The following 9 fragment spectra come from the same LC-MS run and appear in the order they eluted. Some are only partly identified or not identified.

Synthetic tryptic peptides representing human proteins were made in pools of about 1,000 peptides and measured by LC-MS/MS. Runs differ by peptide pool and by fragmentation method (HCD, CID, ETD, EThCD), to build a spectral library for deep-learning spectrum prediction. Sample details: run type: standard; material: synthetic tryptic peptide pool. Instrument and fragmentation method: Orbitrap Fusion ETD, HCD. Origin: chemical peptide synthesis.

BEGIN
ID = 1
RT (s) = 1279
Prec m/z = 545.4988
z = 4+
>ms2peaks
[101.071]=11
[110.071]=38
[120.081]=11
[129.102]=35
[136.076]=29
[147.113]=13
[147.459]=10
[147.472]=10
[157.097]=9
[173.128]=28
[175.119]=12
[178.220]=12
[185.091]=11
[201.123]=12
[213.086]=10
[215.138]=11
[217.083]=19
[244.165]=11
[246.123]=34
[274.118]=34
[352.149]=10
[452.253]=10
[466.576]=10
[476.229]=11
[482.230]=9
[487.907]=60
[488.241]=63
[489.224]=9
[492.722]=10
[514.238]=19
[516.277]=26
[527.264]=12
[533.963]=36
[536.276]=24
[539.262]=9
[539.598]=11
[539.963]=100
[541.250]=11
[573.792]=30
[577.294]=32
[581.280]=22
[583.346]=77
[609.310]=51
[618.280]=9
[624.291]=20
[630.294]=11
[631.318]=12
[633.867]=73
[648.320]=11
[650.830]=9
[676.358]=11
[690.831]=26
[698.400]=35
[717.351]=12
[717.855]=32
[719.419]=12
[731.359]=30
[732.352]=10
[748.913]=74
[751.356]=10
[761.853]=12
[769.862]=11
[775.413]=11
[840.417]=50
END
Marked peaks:
m/z 175.119: y1 +R
m/z 577.294: y4 +HHQ
m/z 676.358: y5 +V
m/z 452.253: y8^2+ +GAV
m/z 516.277: y10^2+ +GA
m/z 573.792: y11^2+ +N[Deamidated]
m/z 609.310: y12^2+ +A
m/z 731.359: y14^2+ +PM[Oxidation]
m/z 487.907: y14^3+
m/z 274.118: b2 +SW
m/z 246.123: a2
m/z 541.250: precursor-17^4+
m/z 101.071: imm. Q
m/z 110.071: imm. H
m/z 488.241: y14^3+ isotope
Best hit: SWQGDGSPM[Oxidation]AN[Deamidated]GAGAVVHHQR (confident)
Calculated mass: 2177.9661 Da | Share of listed intensity explained: 30% | Observed mass: 2177.966 Da

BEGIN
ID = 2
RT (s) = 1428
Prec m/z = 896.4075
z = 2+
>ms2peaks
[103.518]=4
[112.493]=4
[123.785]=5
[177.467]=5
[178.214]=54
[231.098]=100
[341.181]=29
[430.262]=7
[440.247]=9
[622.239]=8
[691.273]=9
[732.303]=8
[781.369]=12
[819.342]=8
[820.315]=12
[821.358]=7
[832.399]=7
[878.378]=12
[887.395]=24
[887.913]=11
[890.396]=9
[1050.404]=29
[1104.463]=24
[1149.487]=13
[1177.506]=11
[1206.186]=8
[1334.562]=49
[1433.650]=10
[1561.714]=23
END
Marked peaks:
m/z 231.098: y2 +PD
m/z 819.342: y7
m/z 890.396: y8 +A
m/z 1050.404: y9 +C[Carbamidomethyl]
m/z 1149.487: y10 +V
m/z 1334.562: y12 +GQ
m/z 1433.650: y13 +V
m/z 1561.714: b15
m/z 781.369: b15^2+
m/z 341.181: b4-18
m/z 440.247: b5-18
m/z 821.358: b16-17^2+
m/z 887.395: precursor-18^2+
m/z 887.913: precursor-17^2+
Best hit: VGTTVGQVC[Carbamidomethyl]ATDKDEPD (probable)
Calculated mass: 1790.7993 Da | Share of listed intensity explained: 65% | Observed mass: 1790.800 Da

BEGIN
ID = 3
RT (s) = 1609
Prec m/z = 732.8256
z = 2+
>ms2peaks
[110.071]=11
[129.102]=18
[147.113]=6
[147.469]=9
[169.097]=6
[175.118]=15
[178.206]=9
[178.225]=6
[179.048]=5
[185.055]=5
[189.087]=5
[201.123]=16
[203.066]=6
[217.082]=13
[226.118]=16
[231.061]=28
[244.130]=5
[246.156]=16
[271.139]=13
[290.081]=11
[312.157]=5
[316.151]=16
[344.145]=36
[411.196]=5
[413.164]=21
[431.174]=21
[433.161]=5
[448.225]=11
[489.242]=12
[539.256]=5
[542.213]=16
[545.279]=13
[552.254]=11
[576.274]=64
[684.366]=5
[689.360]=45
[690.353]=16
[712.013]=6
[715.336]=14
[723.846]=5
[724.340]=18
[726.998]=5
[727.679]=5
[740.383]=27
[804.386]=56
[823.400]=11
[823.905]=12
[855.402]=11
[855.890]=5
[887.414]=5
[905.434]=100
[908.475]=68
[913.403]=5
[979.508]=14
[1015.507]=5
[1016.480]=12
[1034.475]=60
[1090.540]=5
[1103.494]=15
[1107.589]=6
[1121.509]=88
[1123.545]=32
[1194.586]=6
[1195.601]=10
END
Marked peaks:
m/z 175.118: y1 +R
m/z 246.156: y2 +A
m/z 489.242: y4 +NE
m/z 576.274: y5 +S
m/z 689.360: y6 +I
m/z 804.386: y7 +D
m/z 905.434: y8 +T
m/z 1034.475: y9 +E
m/z 1121.509: y10 +S
m/z 231.061: b2 +DD
m/z 344.145: b3 +L
m/z 431.174: b4 +S
m/z 887.414: y8-18
m/z 1103.494: y10-18
m/z 552.254: y10-18^2+
m/z 413.164: b4-18
m/z 542.213: b5-18
m/z 203.066: a2
m/z 316.151: a3
m/z 189.087: internal SE-28
m/z 201.123: internal LS
m/z 217.082: internal SE
m/z 433.161: internal SETD
m/z 690.353: y6 isotope
Best hit: DDLSETDISNEAR (confident)
Calculated mass: 1463.6376 Da | Share of listed intensity explained: 61% | Observed mass: 1463.637 Da

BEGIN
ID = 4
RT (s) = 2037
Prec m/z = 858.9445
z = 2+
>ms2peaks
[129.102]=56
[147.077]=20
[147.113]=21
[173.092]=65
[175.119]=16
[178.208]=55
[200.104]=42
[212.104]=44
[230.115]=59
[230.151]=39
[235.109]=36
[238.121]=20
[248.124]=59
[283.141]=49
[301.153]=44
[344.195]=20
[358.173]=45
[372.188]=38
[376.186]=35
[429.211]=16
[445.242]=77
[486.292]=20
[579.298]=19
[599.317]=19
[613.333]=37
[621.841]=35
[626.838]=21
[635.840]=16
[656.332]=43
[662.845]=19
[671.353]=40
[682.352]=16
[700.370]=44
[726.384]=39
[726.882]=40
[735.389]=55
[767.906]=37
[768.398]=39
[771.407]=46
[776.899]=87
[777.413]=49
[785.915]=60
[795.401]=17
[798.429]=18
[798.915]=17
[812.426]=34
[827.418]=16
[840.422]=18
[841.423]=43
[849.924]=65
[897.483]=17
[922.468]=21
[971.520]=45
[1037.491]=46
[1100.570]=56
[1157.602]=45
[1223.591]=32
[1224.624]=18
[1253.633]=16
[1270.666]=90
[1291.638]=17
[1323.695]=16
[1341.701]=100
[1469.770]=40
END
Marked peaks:
m/z 147.077: y2 +AG
m/z 248.124: y3 +T
m/z 376.186: y4 +Q
m/z 230.151: b2 +TK
m/z 344.195: b3 +N
m/z 445.242: b4 +T
m/z 613.333: b6 +PA
m/z 700.370: b7 +S
m/z 771.407: b8 +A
m/z 971.520: b10 +SL
m/z 1100.570: b11 +E
m/z 1157.602: b12 +G
m/z 579.298: b12^2+
m/z 1270.666: b13 +L
m/z 635.840: b13^2+
m/z 1341.701: b14 +A
m/z 671.353: b14^2+
m/z 1469.770: b15 +Q
m/z 735.389: b15^2+
m/z 785.915: b16^2+ +T
m/z 230.115: y3-18
m/z 358.173: y4-18
m/z 429.211: y5-18
m/z 599.317: y7-18
m/z 682.352: b7-18
m/z 840.422: b9-18
m/z 841.423: b9-17
m/z 1253.633: b13-17
m/z 626.838: b13-18^2+
m/z 1323.695: b14-18
m/z 662.845: b14-17^2+
m/z 726.384: b15-18^2+
m/z 726.882: b15-17^2+
m/z 776.899: b16-18^2+
m/z 777.413: b16-17^2+
m/z 812.426: b17-18^2+
m/z 173.092: internal TA
m/z 200.104: internal AQ
m/z 283.141: internal AQT-18
m/z 301.153: internal AQT
m/z 372.188: internal AQTA
Best hit: TKNTPASASLEGLAQTAG (confident)
Calculated mass: 1715.8690 Da | Share of listed intensity explained: 71% | Observed mass: 1715.874 Da

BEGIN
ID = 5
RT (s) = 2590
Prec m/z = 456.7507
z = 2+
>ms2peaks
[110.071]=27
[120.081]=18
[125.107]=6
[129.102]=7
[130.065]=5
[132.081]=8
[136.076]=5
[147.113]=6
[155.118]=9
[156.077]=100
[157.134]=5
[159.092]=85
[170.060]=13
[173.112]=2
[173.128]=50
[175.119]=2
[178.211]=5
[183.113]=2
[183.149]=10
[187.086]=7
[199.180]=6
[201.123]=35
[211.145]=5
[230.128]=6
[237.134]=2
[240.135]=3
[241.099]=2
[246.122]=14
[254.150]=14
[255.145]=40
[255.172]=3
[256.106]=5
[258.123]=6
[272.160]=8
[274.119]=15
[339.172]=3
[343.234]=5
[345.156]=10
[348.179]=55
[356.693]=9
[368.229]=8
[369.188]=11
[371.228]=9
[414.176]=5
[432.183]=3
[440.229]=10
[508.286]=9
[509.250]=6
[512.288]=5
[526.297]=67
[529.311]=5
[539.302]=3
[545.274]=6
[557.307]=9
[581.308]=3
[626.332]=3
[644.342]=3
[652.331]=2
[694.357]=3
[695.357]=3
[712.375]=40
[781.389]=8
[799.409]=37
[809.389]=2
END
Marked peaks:
m/z 156.077: y1 +H
m/z 255.145: y2 +V
m/z 368.229: y3 +L
m/z 526.297: y5 +AS
m/z 712.375: y6 +W
m/z 356.693: y6^2+
m/z 799.409: y7 +S
m/z 201.123: b2 +LS
m/z 545.274: b5 +WAS
m/z 237.134: y2-18
m/z 508.286: y5-18
m/z 183.113: b2-18
m/z 369.188: b3-18
m/z 440.229: b4-18
m/z 173.128: a2
m/z 230.128: internal WA-28
m/z 246.122: internal SW-28
m/z 254.150: internal ASL-18
m/z 256.106: internal SW-18
m/z 258.123: internal WA
m/z 272.160: internal ASL
m/z 274.119: internal SW
m/z 345.156: internal SWA
m/z 371.228: internal ASLV
m/z 432.183: internal SWAS
m/z 110.071: imm. H
m/z 159.092: imm. W
Best hit: LSWASLVH (confident)
Calculated mass: 911.4865 Da | Share of listed intensity explained: 72% | Observed mass: 911.487 Da

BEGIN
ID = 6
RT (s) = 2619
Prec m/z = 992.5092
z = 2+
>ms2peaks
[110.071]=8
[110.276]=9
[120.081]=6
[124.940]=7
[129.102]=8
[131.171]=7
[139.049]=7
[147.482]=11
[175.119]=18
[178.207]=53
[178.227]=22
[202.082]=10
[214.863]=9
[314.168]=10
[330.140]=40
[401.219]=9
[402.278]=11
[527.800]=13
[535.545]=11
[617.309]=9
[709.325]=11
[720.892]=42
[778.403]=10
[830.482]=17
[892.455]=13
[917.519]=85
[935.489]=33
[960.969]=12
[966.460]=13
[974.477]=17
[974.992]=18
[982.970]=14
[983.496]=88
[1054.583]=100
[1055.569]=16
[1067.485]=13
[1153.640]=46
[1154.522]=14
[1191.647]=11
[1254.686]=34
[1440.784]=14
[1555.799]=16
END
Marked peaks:
m/z 175.119: y1 +R
m/z 830.482: y7
m/z 917.519: y8 +S
m/z 1054.583: y9 +H
m/z 527.800: y9^2+
m/z 1153.640: y10 +V
m/z 1254.686: y11 +T
m/z 1440.784: y12 +W
m/z 720.892: y12^2+
m/z 1555.799: y13 +D
m/z 778.403: y13^2+
m/z 935.489: y17^2+
m/z 202.082: b2 +NS
m/z 330.140: b4 +GA
m/z 1067.485: b10
m/z 1154.522: b11 +S
m/z 983.496: precursor-18^2+
m/z 110.071: imm. H
m/z 120.081: imm. F
m/z 1055.569: y9 isotope
Best hit: NSGAVDWTVHSGPQLLFR (confident)
Calculated mass: 1982.9963 Da | Share of listed intensity explained: 68% | Observed mass: 1983.004 Da

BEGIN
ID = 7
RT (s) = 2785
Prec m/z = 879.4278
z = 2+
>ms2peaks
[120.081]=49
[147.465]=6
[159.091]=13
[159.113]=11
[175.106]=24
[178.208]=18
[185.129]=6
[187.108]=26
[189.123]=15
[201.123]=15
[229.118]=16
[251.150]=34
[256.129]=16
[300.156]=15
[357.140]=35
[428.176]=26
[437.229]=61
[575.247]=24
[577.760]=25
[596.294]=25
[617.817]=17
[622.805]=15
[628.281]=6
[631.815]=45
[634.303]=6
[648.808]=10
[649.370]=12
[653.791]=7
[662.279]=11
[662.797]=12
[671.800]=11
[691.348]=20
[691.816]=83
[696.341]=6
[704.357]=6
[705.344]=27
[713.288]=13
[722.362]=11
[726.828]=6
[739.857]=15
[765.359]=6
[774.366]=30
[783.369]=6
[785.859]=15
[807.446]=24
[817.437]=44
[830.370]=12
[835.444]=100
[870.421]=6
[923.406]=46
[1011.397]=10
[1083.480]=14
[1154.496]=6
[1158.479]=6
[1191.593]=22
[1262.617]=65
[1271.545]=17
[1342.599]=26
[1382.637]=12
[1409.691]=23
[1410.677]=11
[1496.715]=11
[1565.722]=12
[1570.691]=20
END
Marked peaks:
m/z 175.106: y2 +VG
m/z 923.406: y10
m/z 251.150: b2 +LH
m/z 437.229: b3 +W
m/z 722.362: b6 +PTS
m/z 835.444: b7 +L
m/z 1191.593: b11
m/z 596.294: b11^2+
m/z 1262.617: b12 +A
m/z 631.815: b12^2+
m/z 1409.691: b13 +F
m/z 705.344: b13^2+
m/z 1496.715: b14 +S
m/z 704.357: b6-18
m/z 817.437: b7-18
m/z 622.805: b12-18^2+
m/z 696.341: b13-18^2+
m/z 739.857: b14-18^2+
m/z 1565.722: b15-18
m/z 783.369: b15-18^2+
m/z 807.446: a7
m/z 870.421: precursor-18^2+
m/z 159.113: internal SV-28
m/z 187.108: internal SV
m/z 201.123: internal SL
m/z 357.140: internal PSGD
m/z 428.176: internal PSGDA
m/z 575.247: internal PSGDAF
m/z 120.081: imm. F
m/z 159.091: imm. W
m/z 1410.677: b13 isotope
Best hit: LHWPTSLPSGDAFSSVG (confident)
Calculated mass: 1756.8420 Da | Share of listed intensity explained: 62% | Observed mass: 1756.841 Da

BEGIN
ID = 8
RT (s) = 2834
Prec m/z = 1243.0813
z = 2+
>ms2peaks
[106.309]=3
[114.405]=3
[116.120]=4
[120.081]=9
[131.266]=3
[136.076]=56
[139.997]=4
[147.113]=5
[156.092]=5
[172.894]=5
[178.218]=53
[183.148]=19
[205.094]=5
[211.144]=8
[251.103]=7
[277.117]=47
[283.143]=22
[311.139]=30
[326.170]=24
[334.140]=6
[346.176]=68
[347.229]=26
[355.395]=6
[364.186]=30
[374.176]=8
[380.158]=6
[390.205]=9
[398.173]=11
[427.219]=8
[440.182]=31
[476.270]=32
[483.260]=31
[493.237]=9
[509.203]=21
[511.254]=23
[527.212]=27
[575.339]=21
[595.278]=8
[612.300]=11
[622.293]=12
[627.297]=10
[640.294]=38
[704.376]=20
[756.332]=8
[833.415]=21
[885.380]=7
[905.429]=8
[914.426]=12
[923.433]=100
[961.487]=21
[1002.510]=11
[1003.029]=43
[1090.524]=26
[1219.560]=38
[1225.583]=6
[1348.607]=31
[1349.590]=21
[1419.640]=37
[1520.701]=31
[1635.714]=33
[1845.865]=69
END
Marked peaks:
m/z 147.113: y1 +K
m/z 347.229: y3 +SL
m/z 476.270: y4 +E
m/z 575.339: y5 +V
m/z 704.376: y6 +E
m/z 833.415: y7 +E
m/z 961.487: y8 +Q
m/z 1090.524: y9 +E
m/z 1219.560: y10 +E
m/z 1348.607: y11 +E
m/z 1419.640: y12 +A
m/z 1520.701: y13 +T
m/z 1845.865: y16 +PDI
m/z 923.433: y16^2+
m/z 251.103: b2 +SY
m/z 398.173: b3 +F
m/z 527.212: b4 +E
m/z 640.294: b5 +I
m/z 914.426: y16-18^2+
m/z 380.158: b3-18
m/z 509.203: b4-18
m/z 622.293: b5-18
m/z 1635.714: b14-17
m/z 612.300: a5
m/z 183.148: internal IP-28
m/z 211.144: internal IP
m/z 277.117: internal FE
m/z 283.143: internal YF-28
m/z 311.139: internal YF
m/z 326.170: internal IPD
m/z 390.205: internal FEI
m/z 427.219: internal PDIT
m/z 440.182: internal YFE
m/z 627.297: internal PDITAE
m/z 120.081: imm. F
m/z 136.076: imm. Y
m/z 1349.590: y11 isotope
Best hit: SYFEIPDITAEEEQEEVESLK (likely)
Observed mass: 2484.148 Da

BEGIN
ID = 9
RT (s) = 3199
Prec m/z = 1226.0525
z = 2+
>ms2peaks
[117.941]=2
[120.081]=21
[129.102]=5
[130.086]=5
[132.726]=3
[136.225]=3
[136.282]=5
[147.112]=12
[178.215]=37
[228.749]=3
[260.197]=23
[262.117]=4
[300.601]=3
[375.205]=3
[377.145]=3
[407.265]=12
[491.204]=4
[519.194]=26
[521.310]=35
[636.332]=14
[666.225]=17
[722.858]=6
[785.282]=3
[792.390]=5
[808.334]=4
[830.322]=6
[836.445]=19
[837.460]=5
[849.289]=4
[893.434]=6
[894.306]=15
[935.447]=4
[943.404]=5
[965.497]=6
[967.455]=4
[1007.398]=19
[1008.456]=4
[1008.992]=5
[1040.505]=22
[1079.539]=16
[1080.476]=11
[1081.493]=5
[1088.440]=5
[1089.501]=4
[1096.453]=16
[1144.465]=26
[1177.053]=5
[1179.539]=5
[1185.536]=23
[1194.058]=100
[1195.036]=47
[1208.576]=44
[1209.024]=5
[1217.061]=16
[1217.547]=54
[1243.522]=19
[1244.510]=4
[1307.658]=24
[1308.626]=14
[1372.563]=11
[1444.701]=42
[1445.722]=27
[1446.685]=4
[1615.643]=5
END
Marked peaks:
m/z 147.112: y1 +K
m/z 260.197: y2 +L
m/z 407.265: y3 +F
m/z 521.310: y4 +N
m/z 636.332: y5 +D
m/z 836.445: y7 +SL
m/z 965.497: y8 +E
m/z 1079.539: y9 +N
m/z 1208.576: y10 +E
m/z 1307.658: y11 +V
m/z 1444.701: y12 +H
m/z 722.858: y12^2+
m/z 893.434: y15^2+ +NNI
m/z 1040.505: y17^2+ +FM[Oxidation]
m/z 519.194: b4
m/z 666.225: b5 +M[Oxidation]
m/z 894.306: b7 +NN
m/z 1007.398: b8 +I
m/z 1144.465: b9 +H
m/z 1243.522: b10 +V
m/z 1372.563: b11 +E
m/z 1615.643: b13 +NE
m/z 808.334: b13^2+
m/z 1096.453: b18^2+
m/z 129.102: y1-18
m/z 130.086: y1-17
m/z 1089.501: y18-17^2+
m/z 830.322: b7-64
m/z 943.404: b8-64
m/z 1179.539: b10-64
m/z 1194.058: precursor-64^2+
m/z 1217.061: precursor-18^2+
m/z 1217.547: precursor-17^2+
m/z 262.117: internal NF
m/z 375.205: internal NFL
m/z 377.145: internal DNF
m/z 120.081: imm. F
m/z 837.460: y7 isotope
m/z 1244.510: b10 isotope
m/z 1445.722: y12 isotope
Best hit: C[Pyro-carbamidomethyl]IDFM[Oxidation]NNIHVENESLDNFLK (likely)
Observed mass: 2450.090 Da